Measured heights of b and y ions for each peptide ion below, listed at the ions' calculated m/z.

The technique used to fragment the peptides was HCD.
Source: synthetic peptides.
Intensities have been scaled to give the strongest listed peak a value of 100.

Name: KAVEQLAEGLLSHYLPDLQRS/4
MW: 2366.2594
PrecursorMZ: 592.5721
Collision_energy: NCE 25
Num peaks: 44
106.05 7 y1
252.15 3 y4++
262.15 1 y2
278.66 11 b5++
299.21 3 b3
335.20 25 b6++
358.19 94 y6++
370.72 29 b7++
390.21 10 y3
414.73 2 y7++
428.25 7 b4
435.24 11 b8++
463.75 9 b9++
500.27 3 y13+++
503.29 15 y4
520.29 6 b10++
543.29 7 y14+++
551.64 3 b15+++
556.31 54 b5
564.79 13 y9++
566.97 3 y15+++
576.83 3 b11++
608.31 21 y10++
618.32 12 y5
647.35 2 y17+++
664.85 39 y11++
669.39 58 b6
688.88 24 b13++
690.36 2 y18+++
715.37 79 y6
721.39 19 y12++
740.43 23 b7
749.90 88 y13++
770.41 79 b14++
814.43 100 y14++
826.95 61 b15++
828.46 8 y7
849.94 45 y15++
869.47 6 b8
906.49 6 y16++
926.49 11 b9
932.99 7 b17++
991.52 4 y8
1039.58 3 b10

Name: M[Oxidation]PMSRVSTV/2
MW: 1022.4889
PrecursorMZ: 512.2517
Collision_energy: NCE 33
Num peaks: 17
118.09 22 y1
219.13 25 y2
245.10 12 b2
306.17 3 y3
310.14 3 b5++
376.14 7 b3
403.19 7 b7++
438.73 34 y8++
453.71 6 b8++
561.34 7 y5
619.27 5 b5
648.37 76 y6
718.34 2 b6
779.41 83 y7
805.37 8 b7
876.46 100 y8
906.42 5 b8

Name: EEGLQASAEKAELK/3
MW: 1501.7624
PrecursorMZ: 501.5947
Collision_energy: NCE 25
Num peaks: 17
147.11 4 y1
259.09 6 b2
260.20 13 y2
359.21 2 y6++
394.73 5 y7++
438.25 21 y8++
460.28 3 y4
473.76 93 y9++
537.79 100 y10++
588.37 3 y5
594.34 10 y11++
622.85 82 y12++
687.37 7 y13++
717.41 2 y6
788.45 3 y7
875.48 5 y8
946.52 3 y9

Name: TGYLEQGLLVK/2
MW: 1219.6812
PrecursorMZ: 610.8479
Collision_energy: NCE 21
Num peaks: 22
147.11 35 y1
159.08 15 b2
246.18 21 y2
322.14 93 b3
359.27 24 y3
435.22 30 b4
450.28 6 y8++
472.35 5 y4
529.37 31 y5
531.81 70 y9++
560.32 8 y10++
564.27 21 b5
657.43 45 y6
692.33 11 b6
749.35 2 b7
786.47 100 y7
862.43 10 b8
899.56 84 y8
975.51 12 b9
1062.62 15 y9
1074.58 19 b10
1119.64 5 y10

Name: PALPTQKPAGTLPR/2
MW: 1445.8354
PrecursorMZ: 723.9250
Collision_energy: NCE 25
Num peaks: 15
169.10 21 b2
175.12 5 y1
272.17 2 y2
282.18 22 b3
379.23 2 b4
583.34 100 y11++
608.34 6 b6
639.88 36 y12++
675.40 6 y13++
711.41 46 y7
736.44 12 b7
839.51 12 y8
967.57 2 y9
1068.62 6 y10
1165.67 40 y11

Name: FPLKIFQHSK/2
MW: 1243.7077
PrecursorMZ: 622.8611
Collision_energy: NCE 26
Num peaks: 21
147.11 8 y1
234.14 24 y2
245.13 29 b2
358.21 18 b3
371.20 17 y3
444.26 7 y7++
486.31 19 b4
499.26 9 y4
500.80 20 y8++
506.29 11 b8++
549.33 100 y9++
599.39 16 b5
646.33 35 y5
746.46 5 b6
759.41 50 y6
874.52 9 b7
887.51 37 y7
1000.59 34 y8
1011.58 17 b8
1097.65 2 y9
1098.61 7 b9

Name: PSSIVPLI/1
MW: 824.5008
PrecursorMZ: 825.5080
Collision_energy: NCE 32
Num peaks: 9
185.09 8 b2
245.19 6 y2
272.12 34 b3
342.24 51 y3
385.21 100 b4
441.31 17 y4
484.28 57 b5
581.33 7 b6
694.41 5 b7

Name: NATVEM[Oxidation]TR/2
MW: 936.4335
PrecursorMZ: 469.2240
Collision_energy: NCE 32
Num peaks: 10
175.12 15 y1
186.09 56 b2
276.17 10 y2
287.14 12 b3
326.16 6 y5++
423.20 14 y3
552.24 90 y4
651.31 83 y5
752.36 100 y6
823.40 8 y7

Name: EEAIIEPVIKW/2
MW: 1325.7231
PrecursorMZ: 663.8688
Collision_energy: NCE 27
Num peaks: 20
205.10 13 y1
259.09 45 b2
321.70 4 y5++
330.13 81 b3
333.19 71 y2
442.77 3 y7++
443.21 37 b4
446.28 19 y3
499.31 3 y8++
534.83 1 y9++
545.34 3 y4
556.30 9 b5
642.40 89 y5
685.34 8 b6
771.44 51 y6
881.46 5 b8
884.52 100 y7
994.55 4 b9
997.61 24 y8
1068.65 32 y9

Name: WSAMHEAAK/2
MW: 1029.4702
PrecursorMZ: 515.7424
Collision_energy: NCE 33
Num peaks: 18
147.11 65 y1
218.15 18 y2
274.12 18 b2
278.15 5 y5++
289.19 15 y3
343.67 4 y6++
345.16 7 b3
379.19 14 y7++
418.23 21 y4
422.70 15 y8++
555.29 46 y5
613.26 4 b5
686.33 28 y6
742.30 5 b6
757.37 70 y7
813.33 5 b7
844.40 100 y8
884.37 7 b8

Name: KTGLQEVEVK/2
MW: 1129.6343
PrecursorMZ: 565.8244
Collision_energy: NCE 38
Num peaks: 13
147.11 100 y1
230.15 7 b2
246.18 48 y2
375.22 14 y3
474.29 14 y4
603.33 10 y5
657.36 14 b6
731.39 10 y6
756.43 14 b7
885.47 21 b8
901.50 28 y8
984.54 7 b9
1002.55 24 y9

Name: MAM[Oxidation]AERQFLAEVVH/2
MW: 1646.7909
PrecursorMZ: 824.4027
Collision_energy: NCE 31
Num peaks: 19
156.08 100 y1
203.08 2 b2
255.15 34 y2
350.12 1 b3
354.21 6 y3
483.26 4 y4
491.22 4 b8++
547.76 7 b9++
554.29 3 y5
583.28 8 b10++
647.80 12 b11++
697.33 2 b12++
834.36 1 b7
981.43 4 b8
1094.51 4 b9
1165.55 3 b10
1294.59 11 b11
1393.66 8 b12
1492.73 13 b13

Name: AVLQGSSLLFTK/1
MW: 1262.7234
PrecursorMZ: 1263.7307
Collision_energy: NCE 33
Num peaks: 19
147.11 13 y1
171.11 29 b2
248.16 51 y2
284.20 48 b3
395.23 67 y3
412.26 36 b4
469.28 28 b5
508.31 100 y4
556.31 29 b6
621.40 37 y5
643.34 47 b7
708.43 44 y6
756.43 53 b8
795.46 28 y7
852.48 86 y8
869.51 47 b9
980.54 32 y9
1016.58 22 b10
1093.63 37 y10

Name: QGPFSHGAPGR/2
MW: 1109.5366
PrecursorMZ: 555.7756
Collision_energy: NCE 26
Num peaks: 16
175.12 11 y1
186.09 7 b2
297.66 13 y6++
329.19 63 y3
341.17 19 y7++
400.23 15 y4
457.25 76 y5
463.24 100 y9++
491.75 45 y10++
594.31 55 y6
654.30 15 b6
681.34 36 y7
782.36 15 b8
828.41 10 y8
925.46 22 y9
982.49 8 y10